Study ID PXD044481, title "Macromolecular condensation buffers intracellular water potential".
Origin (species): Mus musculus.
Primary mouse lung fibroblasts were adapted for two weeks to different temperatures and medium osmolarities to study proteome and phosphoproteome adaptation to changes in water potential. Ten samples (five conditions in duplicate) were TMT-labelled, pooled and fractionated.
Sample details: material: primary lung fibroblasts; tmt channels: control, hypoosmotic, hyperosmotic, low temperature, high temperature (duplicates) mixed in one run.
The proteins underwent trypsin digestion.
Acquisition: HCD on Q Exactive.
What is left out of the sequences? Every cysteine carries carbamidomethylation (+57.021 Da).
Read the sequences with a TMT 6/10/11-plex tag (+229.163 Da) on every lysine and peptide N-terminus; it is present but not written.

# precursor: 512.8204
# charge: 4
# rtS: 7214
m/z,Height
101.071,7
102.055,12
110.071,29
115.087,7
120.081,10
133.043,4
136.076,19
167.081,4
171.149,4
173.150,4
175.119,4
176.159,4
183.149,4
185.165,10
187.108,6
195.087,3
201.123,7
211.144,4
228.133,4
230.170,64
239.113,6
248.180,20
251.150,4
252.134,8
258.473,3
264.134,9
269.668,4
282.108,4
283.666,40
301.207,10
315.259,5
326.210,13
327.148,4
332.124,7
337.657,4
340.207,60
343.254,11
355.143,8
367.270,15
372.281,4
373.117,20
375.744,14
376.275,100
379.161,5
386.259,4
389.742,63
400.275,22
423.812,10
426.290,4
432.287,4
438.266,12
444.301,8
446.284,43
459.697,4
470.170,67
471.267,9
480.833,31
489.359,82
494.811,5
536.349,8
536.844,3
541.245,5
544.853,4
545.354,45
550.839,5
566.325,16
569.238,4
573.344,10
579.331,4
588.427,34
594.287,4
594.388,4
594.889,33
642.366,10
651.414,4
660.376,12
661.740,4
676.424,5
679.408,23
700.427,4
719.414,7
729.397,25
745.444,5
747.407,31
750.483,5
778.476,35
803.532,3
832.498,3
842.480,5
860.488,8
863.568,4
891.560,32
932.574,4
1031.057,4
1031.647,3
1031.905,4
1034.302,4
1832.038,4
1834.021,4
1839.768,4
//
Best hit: ITESSIVENLKK [99%]
Molecular formula: C83[13C]12H165N18[15N]3O27 | Calculated monoisotopic mass: 2047.2497 Da | Explained intensity: 33% | Bond coverage: 11 of 11 | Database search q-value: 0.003 | Protein: Unconventional myosin-Ie (Myo1e, E9Q634) | Protein positions: 30-41
Assigned peaks: 376.275 y1, 367.270 y2^2, 423.812 y3^2, 480.833 y4^2, 545.354 y5^2, 594.889 y6^2, 343.254 b1, 444.301 b2, 573.344 b3, 660.376 b4, 747.407 b5, 860.488 b6, 536.349 y5-H2O^2, 536.844 y5-NH3^2, 426.290 b2-H2O, 642.366 b4-H2O, 729.397 b5-H2O, 842.480 b6-H2O, 315.259 a1, 719.414 a5, 832.498 a6, 102.055 immonium E, 230.170 tag ion